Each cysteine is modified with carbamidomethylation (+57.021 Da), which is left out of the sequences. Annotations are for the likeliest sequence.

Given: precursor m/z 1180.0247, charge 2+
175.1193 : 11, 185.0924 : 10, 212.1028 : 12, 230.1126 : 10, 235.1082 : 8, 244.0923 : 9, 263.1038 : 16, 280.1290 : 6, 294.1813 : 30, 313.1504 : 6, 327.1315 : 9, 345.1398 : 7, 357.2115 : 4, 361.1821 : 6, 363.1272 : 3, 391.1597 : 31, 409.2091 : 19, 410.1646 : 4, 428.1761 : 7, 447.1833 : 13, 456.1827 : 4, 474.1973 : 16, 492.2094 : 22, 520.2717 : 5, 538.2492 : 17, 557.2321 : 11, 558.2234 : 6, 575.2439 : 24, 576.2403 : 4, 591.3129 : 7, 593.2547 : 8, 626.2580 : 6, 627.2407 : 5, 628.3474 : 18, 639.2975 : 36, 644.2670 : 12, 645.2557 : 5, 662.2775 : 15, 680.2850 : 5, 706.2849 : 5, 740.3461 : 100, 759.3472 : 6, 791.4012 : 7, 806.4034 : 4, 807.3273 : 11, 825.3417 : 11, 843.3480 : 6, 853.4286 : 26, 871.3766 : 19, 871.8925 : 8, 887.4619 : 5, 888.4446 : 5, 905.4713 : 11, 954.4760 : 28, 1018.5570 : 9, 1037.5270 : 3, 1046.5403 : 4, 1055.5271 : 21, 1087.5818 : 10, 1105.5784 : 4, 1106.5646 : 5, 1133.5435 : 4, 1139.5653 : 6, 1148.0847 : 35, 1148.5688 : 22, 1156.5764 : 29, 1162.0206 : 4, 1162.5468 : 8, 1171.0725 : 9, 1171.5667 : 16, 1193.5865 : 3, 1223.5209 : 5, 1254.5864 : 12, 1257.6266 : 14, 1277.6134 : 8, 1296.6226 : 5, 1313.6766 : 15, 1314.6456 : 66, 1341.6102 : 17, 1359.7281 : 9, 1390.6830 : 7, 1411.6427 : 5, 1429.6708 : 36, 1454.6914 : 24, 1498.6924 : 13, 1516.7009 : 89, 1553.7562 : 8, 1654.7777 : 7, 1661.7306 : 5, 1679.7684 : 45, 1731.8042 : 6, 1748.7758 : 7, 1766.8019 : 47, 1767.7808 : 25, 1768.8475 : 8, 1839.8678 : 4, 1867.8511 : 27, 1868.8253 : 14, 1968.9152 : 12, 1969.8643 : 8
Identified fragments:
740.3461 → y6
1516.7009 → y14
1314.6456 → y12
1766.8019 → y16
1679.7684 → y15
1429.6708 → y13
639.2975 → y5
391.1597 → b3
294.1813 → y2
1156.5764 → y10
954.4760 → y8
1867.8511 → y17
853.4286 → y7
575.2439 → b5-H2O
492.2094 → b4
1055.5271 → y9
409.2091 → y3
538.2492 → y4
474.1973 → b4-H2O
263.1038 → b2
662.2775 → b6-H2O
1257.6266 → y11
1498.6924 → y14-H2O
212.1028 → int QT-H2O
1968.9152 → y18
825.3417 → b7-H2O
230.1126 → int QT
327.1315 → int DQT-H2O
244.0923 → int DQ
235.1082 → a2
593.2547 → b5
1748.7758 → y16-H2O
345.1398 → int DQT
1139.5653 → y10-NH3
843.3480 → b7
680.2850 → b6
1411.6427 → y13-H2O
1661.7306 → y15-H2O
1296.6226 → y12-H2O
576.2403 → b5-NH3
1037.5270 → y9-H2O
Proposed peptide: FDQTTSYSN[Deamidated]GTTTTITTEDFK
Estimated probability: 0.99
Other possibilities: none found
Mods: deamidation on N9
Formula: C101H151N23O42
Calculated mass: 2358.0387 Da
Matched intensity: 62%
Bond coverage: 18 of 20
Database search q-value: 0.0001
Protein match: Titin (PSYICH_LOCUS13344, A0A9P0D1M7)
Organism: Psylliodes chrysocephalus
Neutral mass: 2358.035 Da
Order not fixed by the main ion series: F1-D2, F20-K21

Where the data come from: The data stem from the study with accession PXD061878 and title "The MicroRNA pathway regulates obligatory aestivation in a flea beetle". The sample material stems from Psylliodes chrysocephalus. Digested with trypsin. Recorded with HCD fragmentation (instrument: Q Exactive).